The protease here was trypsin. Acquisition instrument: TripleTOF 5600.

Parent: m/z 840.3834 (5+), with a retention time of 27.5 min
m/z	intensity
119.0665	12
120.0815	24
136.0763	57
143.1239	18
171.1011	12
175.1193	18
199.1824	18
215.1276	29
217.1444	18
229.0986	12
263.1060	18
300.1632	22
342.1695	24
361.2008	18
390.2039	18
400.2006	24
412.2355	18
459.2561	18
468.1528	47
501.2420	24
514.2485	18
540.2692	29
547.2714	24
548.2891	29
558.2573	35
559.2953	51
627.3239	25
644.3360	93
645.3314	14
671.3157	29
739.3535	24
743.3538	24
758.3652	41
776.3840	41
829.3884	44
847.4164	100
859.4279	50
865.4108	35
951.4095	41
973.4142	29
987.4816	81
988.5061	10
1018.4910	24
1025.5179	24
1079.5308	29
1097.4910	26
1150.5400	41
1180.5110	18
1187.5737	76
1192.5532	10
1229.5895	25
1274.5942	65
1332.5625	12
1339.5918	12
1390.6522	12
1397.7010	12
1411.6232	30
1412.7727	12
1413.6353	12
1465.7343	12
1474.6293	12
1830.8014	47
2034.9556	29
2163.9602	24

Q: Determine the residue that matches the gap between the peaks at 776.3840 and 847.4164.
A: For a gap of 71.0324, the match is alanine (A), with residue mass 71.0371.

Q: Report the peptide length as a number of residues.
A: 37 residues long.

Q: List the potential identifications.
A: YVHTFGAAYSAIDGNRDPVFDAGSC(+71.04)THSAEQTNPWWR - secure, 99%

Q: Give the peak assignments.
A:
175.1193 → y_1
361.2008 → y_2
547.2714 → y_3
644.3360 → y_4
758.3652 → y_5
859.4279 → y_6
987.4816 → y_7
1187.5737 → y_9
1274.5942 → y_10
1411.6232 → y_11
1830.8014 → y_15
951.4095 → y_16^2
2163.9602 → y_18
1180.5110 → y_20^2
400.2006 → b_3
501.2420 → b_4
776.3840 → b_7
847.4164 → b_8
1097.4910 → b_10
2034.9556 → b_19
829.3884 → b_8-18
1150.5400 → b_11-18
120.0815 → imm. F
136.0763 → imm. Y

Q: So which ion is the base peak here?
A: The peak at m/z 847.4164 is the ion b_8, which here means the first 8 residues (YVHTFGAA), charge 1+.

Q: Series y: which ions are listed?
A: y1, y2, y3, y4, y5, y6, y7, y9, y10, y11, y15, y16, y18 and y20.

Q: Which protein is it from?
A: Fucose binding lectin (B5AXH0), residues 36 to 72.